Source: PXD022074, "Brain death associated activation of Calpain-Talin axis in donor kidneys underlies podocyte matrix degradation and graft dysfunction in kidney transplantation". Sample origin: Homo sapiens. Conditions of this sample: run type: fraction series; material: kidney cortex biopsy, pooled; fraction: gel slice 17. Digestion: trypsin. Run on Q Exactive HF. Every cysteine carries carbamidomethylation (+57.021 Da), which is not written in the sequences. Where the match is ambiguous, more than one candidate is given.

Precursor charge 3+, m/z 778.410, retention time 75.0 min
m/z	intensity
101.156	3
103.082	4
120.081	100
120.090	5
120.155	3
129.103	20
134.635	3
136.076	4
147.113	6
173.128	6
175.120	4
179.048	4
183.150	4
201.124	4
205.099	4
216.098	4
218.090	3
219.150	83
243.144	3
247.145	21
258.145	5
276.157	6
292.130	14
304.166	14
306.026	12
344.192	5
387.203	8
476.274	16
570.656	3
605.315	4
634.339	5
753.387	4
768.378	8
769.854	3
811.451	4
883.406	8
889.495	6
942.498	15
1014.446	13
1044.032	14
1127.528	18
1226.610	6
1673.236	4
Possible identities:
1) VFGFSLITNKVIMDYESLEK (confidence 0.99)
Modified residues: none
Formula: C108H169N23O32S
Calculated mass: 2332.2025 Da
Share of listed intensity explained: 80%
Backbone bonds with an ion: 11 of 19
Protein match: Purine nucleoside phosphorylase (PNP, P00491)
Species: Homo sapiens
Observed mass: 2332.208 Da
Order not fixed by the main ion series: V1-F2, F4-K10, S17-L18
Assignments:
  120.081 imm F
  129.103 y1-H2O
  136.076 imm Y
  147.113 y1
  173.128 internal-SL-CO
  201.124 internal-SL
  205.099 internal-FG
  216.098 internal-TN
  219.150 a2
  243.144 internal-NK
  247.145 b2
  258.145 y2-H2O
  276.157 y2
  292.130 internal-GFS
  304.166 b3
  344.192 internal-TNK
  476.274 y4
  605.315 y5
  768.378 y6
  883.406 y7
  1014.446 y8
  1044.032 y18++
  1127.528 y9
  1226.610 y10